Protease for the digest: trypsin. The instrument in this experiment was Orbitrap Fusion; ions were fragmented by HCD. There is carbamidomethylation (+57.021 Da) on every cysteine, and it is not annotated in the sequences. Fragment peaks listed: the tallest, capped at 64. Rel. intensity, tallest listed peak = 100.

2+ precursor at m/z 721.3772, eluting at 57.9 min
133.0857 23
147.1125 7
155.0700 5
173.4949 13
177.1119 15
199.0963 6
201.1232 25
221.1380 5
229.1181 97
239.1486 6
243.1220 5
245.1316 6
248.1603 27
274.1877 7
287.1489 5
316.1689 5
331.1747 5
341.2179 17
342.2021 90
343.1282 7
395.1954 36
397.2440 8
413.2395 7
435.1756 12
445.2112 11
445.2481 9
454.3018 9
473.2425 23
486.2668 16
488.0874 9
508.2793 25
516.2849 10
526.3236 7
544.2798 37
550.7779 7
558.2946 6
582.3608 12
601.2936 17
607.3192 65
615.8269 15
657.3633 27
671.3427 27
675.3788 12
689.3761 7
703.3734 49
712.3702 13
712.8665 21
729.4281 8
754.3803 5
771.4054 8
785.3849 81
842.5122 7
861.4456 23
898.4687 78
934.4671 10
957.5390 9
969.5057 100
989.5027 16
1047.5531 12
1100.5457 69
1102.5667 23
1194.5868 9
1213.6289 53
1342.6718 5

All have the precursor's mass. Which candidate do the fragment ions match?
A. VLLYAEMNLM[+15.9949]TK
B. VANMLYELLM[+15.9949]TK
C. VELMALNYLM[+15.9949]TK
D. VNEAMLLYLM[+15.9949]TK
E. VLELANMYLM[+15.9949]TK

C: VELMALNYLM[+15.9949]TK. A count of matched b and y ions gives 9 for A, 8 for B, 22 for C, 10 for D and 14 for E.

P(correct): 0.99
Peak labels:
y1+	147.1125
a2+	201.1232
b2+	229.1181
LM internal	245.1316
y2+	248.1603
LMA internal	316.1689
b3+	342.2021
y3+	395.1954
ELMA internal	445.2112
a4+	445.2481
b4+	473.2425
y4+	508.2793
a5+	516.2849
b5+	544.2798
y9++	550.7779
y10++	607.3192
b6+	657.3633
y5+	671.3427
parent-CH4SO++	689.3761
parent-H2O++	712.3702
parent-NH3++	712.8665
b7-NH3+	754.3803
b7+	771.4054
y6+	785.3849
y7+	898.4687
b8+	934.4671
y8+	969.5057
b9+	1047.5531
y9+	1100.5457
b10+	1194.5868
y10+	1213.6289
y11+	1342.6718